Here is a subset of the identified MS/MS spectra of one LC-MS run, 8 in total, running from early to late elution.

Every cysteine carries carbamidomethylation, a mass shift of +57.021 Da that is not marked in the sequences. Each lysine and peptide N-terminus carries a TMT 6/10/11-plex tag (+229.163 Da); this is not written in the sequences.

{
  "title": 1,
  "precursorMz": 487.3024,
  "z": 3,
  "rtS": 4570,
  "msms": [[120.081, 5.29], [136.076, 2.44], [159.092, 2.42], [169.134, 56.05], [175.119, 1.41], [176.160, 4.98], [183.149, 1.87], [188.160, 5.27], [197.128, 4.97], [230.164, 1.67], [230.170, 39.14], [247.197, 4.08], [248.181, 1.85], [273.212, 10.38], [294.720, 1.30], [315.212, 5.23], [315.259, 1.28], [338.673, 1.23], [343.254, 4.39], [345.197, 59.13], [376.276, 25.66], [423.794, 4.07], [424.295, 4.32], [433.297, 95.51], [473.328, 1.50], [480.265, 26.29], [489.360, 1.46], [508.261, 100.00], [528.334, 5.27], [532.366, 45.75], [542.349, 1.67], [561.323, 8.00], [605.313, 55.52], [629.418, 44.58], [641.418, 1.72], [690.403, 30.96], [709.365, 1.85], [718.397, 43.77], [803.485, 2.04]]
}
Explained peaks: 136.076 (Y immonium), 169.134 (PV-CO internal), 197.128 (PV internal), 230.170 (tag ion), 315.212 (y4^2), 345.197 (b1), 376.276 (y1), 433.297 (y2), 480.265 (a2), 508.261 (b2), 532.366 (y3), 605.313 (b3), 629.418 (y4), 690.403 (a4), 718.397 (b4)
Hits:
#1 DYPLIPVGK 99%
Molecular formula: C64[13C]8H116N12[15N]2O17
Bonds covered: 8 of 8

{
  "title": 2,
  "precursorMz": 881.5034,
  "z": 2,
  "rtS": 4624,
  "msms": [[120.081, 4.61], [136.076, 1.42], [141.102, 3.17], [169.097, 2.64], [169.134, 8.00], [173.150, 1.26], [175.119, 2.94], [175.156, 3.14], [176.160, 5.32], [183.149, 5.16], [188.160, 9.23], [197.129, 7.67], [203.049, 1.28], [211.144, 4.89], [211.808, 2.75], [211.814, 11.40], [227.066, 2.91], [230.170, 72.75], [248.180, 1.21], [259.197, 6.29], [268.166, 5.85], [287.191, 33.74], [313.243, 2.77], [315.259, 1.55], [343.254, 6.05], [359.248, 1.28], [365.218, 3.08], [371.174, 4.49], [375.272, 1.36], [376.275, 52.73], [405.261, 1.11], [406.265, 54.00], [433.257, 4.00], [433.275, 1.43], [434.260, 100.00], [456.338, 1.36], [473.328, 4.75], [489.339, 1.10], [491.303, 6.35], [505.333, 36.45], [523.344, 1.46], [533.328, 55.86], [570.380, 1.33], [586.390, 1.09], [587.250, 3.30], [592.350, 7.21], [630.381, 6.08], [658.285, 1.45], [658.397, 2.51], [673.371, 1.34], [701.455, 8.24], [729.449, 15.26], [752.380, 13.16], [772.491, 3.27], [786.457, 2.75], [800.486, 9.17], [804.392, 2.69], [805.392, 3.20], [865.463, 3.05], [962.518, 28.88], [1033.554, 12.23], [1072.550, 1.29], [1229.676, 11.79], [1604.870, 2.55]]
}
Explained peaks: 120.081 (F immonium), 141.102 (AP-CO internal), 169.097 (AP internal), 169.134 (VP-CO internal), 183.149 (PI-CO internal), 197.129 (VP internal), 211.144 (PI internal), 230.170 (tag ion), 259.197 (a1), 268.166 (PVA internal), 287.191 (b1), 359.248 (y1-NH3), 365.218 (PVAP internal), 371.174 (PIC internal), 376.275 (y1), 406.265 (a2), 434.260 (b2), 491.303 (y2), 505.333 (a3), 533.328 (b3), 587.250 (PICTD internal), 592.350 (y3), 630.381 (b4), 701.455 (a5), 729.449 (b5), 752.380 (y4), 772.491 (a6), 800.486 (b6), 865.463 (y5), 962.518 (y6), 1033.554 (y7), 1229.676 (y9)
Hits:
#1 GFVPVAPICTDK 99%
Molecular formula: C75[13C]8H134N16[15N]2O21S
Bonds covered: 11 of 11

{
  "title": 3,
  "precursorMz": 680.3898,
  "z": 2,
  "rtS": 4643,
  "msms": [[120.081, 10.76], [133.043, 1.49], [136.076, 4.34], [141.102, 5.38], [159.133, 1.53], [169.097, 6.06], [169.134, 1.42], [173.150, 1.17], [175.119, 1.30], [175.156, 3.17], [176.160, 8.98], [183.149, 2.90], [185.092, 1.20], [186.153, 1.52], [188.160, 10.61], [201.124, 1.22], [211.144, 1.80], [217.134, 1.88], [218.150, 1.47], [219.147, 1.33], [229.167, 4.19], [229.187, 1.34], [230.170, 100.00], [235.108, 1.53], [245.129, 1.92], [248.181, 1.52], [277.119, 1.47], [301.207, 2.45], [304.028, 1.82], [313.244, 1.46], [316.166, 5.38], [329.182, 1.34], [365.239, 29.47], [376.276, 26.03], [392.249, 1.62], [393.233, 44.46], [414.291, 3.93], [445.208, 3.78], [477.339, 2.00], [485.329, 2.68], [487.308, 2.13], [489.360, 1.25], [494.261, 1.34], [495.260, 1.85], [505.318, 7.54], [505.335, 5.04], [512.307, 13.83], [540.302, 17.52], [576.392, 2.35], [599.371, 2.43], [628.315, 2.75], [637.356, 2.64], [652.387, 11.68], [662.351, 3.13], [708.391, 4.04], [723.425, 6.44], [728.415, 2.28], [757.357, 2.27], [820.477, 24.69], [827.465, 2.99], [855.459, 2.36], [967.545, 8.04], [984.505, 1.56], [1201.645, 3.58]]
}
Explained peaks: 120.081 (F immonium), 136.076 (Y immonium), 141.102 (PA-CO internal), 169.097 (PA internal), 217.134 (FP-CO internal), 230.170 (tag ion), 245.129 (FP internal), 277.119 (FE internal), 316.166 (FPA internal), 365.239 (a1), 376.276 (y1), 393.233 (b1), 445.208 (PAFE internal), 487.308 (y2-H2O), 505.318 (y2), 512.307 (a2), 540.302 (b2), 637.356 (b3), 652.387 (y3), 708.391 (b4), 723.425 (y4), 820.477 (y5), 827.465 (a5), 855.459 (b5), 967.545 (y6), 984.505 (b6)
Hits:
#1 YFPAFEK 99%
Molecular formula: C62[13C]8H100N10[15N]2O15
Bonds covered: 6 of 6

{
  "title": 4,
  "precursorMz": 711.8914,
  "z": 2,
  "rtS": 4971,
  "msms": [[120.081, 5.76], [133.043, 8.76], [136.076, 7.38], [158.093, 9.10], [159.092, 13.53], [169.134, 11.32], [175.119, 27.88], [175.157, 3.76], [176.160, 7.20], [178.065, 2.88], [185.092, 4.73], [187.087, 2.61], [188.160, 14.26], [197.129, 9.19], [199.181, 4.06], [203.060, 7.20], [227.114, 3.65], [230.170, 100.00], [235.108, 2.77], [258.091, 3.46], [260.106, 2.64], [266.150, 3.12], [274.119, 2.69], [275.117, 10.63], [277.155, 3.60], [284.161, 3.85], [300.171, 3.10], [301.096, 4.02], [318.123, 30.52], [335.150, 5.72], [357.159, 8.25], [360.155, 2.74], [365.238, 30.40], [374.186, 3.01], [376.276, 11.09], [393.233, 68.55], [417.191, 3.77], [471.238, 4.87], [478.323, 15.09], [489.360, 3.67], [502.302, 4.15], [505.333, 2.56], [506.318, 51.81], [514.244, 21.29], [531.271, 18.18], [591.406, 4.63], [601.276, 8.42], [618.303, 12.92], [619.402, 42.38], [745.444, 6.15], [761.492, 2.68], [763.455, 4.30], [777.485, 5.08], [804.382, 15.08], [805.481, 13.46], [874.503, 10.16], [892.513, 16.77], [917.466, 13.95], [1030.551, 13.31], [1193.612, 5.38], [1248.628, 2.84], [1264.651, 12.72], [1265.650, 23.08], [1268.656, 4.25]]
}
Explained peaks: 133.043 (C(cam) immonium), 136.076 (Y immonium), 158.093 (y1-NH3), 159.092 (W immonium), 169.134 (PV-CO internal), 175.119 (y1), 185.092 (SP internal), 197.129 (PV internal), 230.170 (tag ion), 260.106 (VC internal), 266.150 (SPV-H2O internal), 274.119 (WS internal), 284.161 (SPV internal), 300.171 (IW internal), 318.123 (y2-NH3), 335.150 (y2), 357.159 (PVC internal), 365.238 (a1), 393.233 (b1), 417.191 (y3-NH3), 478.323 (a2), 506.318 (b2), 514.244 (y4-NH3), 531.271 (y4), 591.406 (a3), 601.276 (y5-NH3), 618.303 (y5), 619.402 (b3), 777.485 (a4), 804.382 (y6), 805.481 (b4), 874.503 (b5-H2O), 892.513 (b5), 917.466 (y7), 1030.551 (y8)
Hits:
#1 YIIWSPVCR 99%
Molecular formula: C64[13C]4H104N15[15N]O15S
Bonds covered: 7 of 8

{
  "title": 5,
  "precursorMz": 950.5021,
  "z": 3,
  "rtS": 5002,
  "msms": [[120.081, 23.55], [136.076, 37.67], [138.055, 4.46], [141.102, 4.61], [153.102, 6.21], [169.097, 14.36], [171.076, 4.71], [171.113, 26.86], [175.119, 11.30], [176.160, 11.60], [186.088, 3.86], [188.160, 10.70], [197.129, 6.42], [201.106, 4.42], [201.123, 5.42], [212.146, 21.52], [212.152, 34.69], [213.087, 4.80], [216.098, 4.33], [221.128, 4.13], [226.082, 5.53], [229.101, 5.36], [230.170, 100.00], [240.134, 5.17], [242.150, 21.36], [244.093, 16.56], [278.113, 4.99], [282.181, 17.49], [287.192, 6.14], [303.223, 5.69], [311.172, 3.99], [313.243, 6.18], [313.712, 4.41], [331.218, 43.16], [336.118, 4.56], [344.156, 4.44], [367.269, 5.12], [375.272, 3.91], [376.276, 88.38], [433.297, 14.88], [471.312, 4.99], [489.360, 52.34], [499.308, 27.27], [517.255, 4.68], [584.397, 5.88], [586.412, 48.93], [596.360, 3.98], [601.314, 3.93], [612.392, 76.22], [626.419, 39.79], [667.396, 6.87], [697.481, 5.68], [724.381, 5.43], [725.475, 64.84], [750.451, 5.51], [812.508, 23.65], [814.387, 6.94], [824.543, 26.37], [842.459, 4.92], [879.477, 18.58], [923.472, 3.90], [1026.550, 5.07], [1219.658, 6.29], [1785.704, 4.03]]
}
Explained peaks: 120.081 (F immonium), 136.076 (Y immonium), 141.102 (PA-CO internal), 169.097 (PA internal), 201.106 (PM-CO internal), 213.087 (DP internal), 216.098 (DQ-CO internal), 229.101 (PM internal), 230.170 (tag ion), 244.093 (DQ internal), 282.181 (PAL internal), 303.223 (a1), 313.712 (y3^2), 331.218 (b1), 336.118 (YGD internal), 376.276 (y1), 471.312 (a3), 489.360 (y2), 499.308 (b3), 584.397 (a4), 612.392 (b4), 626.419 (y3), 697.481 (a5), 724.381 (y11^2), 725.475 (b5), 824.543 (b6), 1219.658 (y9)
Hits:
#1 TPALIVYGDQDPMGSSSFQHLK 90%
Molecular formula: C122[13C]8H203N29[15N]2O38S
Bonds covered: 10 of 21

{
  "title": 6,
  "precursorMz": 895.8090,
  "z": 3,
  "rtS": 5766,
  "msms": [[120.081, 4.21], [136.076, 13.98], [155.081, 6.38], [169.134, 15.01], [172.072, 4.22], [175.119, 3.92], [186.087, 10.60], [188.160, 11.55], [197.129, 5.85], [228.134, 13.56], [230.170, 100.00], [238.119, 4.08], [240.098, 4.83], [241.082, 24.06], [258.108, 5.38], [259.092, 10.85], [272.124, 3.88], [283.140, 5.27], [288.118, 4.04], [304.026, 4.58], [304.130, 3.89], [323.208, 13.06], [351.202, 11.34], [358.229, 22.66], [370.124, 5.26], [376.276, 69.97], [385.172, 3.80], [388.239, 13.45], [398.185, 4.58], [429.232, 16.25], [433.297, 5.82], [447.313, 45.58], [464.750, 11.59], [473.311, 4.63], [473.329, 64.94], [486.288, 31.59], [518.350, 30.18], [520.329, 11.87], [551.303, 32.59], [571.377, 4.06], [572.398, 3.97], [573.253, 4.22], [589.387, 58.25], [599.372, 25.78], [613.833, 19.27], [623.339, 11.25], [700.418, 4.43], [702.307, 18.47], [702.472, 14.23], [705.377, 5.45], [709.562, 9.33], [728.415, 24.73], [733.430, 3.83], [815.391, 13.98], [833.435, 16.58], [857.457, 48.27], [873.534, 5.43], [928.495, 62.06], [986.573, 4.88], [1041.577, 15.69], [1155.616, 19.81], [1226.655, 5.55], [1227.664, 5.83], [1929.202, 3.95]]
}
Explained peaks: 172.072 (GN internal), 186.087 (NA internal), 228.134 (LN internal), 230.170 (tag ion), 240.098 (QE-H2O internal), 241.082 (EE-H2O internal), 258.108 (QE internal), 259.092 (EE internal), 358.229 (b1), 376.276 (y1), 447.313 (y2), 486.288 (b2), 518.350 (y3), 571.377 (a3), 589.387 (y4), 599.372 (b3), 700.418 (a4), 702.472 (y5), 728.415 (b4), 857.457 (b5), 873.534 (y7), 928.495 (b6), 1041.577 (b7), 1155.616 (b8), 1226.655 (b9), 1227.664 (b9 iso1)
Hits:
#1 QQLEEALNAAQEEEGNLAAAK 99%
Molecular formula: C108[13C]8H191N29[15N]2O41
Bonds covered: 15 of 20

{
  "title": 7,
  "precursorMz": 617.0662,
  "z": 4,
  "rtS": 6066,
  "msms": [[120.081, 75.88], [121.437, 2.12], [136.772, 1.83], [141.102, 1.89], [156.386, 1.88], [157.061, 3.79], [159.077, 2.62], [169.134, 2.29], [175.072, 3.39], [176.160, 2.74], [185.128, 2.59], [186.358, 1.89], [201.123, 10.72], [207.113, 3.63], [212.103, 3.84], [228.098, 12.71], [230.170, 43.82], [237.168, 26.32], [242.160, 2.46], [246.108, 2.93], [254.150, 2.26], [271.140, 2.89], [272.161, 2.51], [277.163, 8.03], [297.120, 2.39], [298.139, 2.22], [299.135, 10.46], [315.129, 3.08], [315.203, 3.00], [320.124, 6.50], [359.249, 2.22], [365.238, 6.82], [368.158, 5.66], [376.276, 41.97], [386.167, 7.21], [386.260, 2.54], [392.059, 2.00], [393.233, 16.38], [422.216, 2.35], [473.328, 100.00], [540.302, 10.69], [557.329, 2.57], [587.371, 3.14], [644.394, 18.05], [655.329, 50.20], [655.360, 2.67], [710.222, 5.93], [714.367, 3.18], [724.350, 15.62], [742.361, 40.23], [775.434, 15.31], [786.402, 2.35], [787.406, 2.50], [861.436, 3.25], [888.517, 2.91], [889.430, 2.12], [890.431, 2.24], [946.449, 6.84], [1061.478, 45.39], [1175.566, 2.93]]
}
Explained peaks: 120.081 (F immonium), 157.061 (SS-H2O internal), 159.077 (SA internal), 175.072 (SS internal), 185.128 (AI internal), 201.123 (LS internal), 212.103 (NP internal), 228.098 (SSA-H2O internal), 230.170 (tag ion), 237.168 (y2^2), 246.108 (SSA internal), 254.150 (SAI-H2O internal), 272.161 (SAI internal), 320.124 (FGD internal), 359.249 (y1-NH3), 365.238 (a1), 376.276 (y1), 393.233 (b1), 473.328 (y2), 540.302 (b2), 587.371 (y3), 644.394 (y4), 655.329 (b3), 714.367 (a4), 724.350 (b4-H2O), 742.361 (b4), 775.434 (y5), 861.436 (a5), 888.517 (y6), 889.430 (b5), 890.431 (b5 iso1), 946.449 (b6), 1061.478 (b7)
Hits:
#1 YFDSFGDLSSASAIMGNPK 99%
Molecular formula: C105[13C]8H171N23[15N]2O34S
Bonds covered: 13 of 18

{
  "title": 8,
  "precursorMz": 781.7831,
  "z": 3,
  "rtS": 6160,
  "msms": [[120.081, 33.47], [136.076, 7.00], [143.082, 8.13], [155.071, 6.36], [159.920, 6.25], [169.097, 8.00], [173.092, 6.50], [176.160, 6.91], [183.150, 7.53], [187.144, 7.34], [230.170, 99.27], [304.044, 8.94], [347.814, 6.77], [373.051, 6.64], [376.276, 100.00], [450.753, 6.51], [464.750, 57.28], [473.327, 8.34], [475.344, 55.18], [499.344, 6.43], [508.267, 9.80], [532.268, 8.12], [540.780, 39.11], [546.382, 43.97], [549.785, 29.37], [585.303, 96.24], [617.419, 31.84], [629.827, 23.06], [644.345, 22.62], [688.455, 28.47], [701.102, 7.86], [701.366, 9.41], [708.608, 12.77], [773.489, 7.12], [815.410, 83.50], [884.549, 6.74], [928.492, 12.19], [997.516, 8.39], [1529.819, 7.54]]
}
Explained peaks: 143.082 (AA internal), 173.092 (TA internal), 230.170 (tag ion), 376.276 (y1), 475.344 (y2), 546.382 (y3), 617.419 (y4), 644.345 (b4), 688.455 (y5), 701.366 (b5), 815.410 (b6), 928.492 (b7), 997.516 (b8-H2O)
Hits:
#1 DIGEGNLSTAAAAALAAAAVK 90%
Molecular formula: C96[13C]8H177N25[15N]2O33
Bonds covered: 9 of 20

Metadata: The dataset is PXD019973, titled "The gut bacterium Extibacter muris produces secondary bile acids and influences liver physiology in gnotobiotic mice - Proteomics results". Species of origin: Mus musculus. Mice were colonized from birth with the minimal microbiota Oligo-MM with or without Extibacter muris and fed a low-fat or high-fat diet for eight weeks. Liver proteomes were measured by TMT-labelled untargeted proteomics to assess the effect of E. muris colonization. Sample details: material: liver. The proteins had been digested by trypsin. For these measurements the instrument was Q Exactive HF.